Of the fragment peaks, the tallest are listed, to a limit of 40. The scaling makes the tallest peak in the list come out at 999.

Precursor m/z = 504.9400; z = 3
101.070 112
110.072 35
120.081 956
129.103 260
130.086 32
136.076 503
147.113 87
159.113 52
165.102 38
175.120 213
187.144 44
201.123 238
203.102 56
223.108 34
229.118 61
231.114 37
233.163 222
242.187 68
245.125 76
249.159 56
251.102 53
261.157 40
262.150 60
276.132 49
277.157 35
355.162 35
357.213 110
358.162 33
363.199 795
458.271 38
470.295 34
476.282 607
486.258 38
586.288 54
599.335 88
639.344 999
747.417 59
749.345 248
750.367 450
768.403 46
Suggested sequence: LKDIEFQYLTSR [0.99]
Mods: none | Calculated monoisotopic mass: 1511.7984 Da | Mass error: -0.1 ppm | Cleavages seen: 9 of 11 | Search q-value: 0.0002 | Source protein: Uncharacterized protein, isoform B (Dmel\CG15824, Q9VPV1) | Protein positions: 938-949 | Residues the ladder does not order: L1-K2, F6-Q7
Labelled peaks: {"imm Q": 101.070, "imm F": 120.081, "imm Y": 136.076, "y1": 175.120, "DI-CO internal": 201.123, "DI internal": 229.118, "b2": 242.187, "y2-NH3": 245.125, "y2": 262.150, "FQ internal": 276.132, "b3": 357.213, "DIE internal": 358.162, "y3": 363.199, "y4-H2O": 458.271, "b4": 470.295, "y4": 476.282, "KDIE internal": 486.258, "b5": 599.335, "y5": 639.344}

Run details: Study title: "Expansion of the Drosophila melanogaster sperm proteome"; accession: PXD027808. Taxon: Drosophila melanogaster. Sample conditions: strain: w1118; material: sperm from seminal vesicles; time: 7 days old; medium: cornmeal medium. The sample was digested using trypsin. The spectra were recorded on Q Exactive.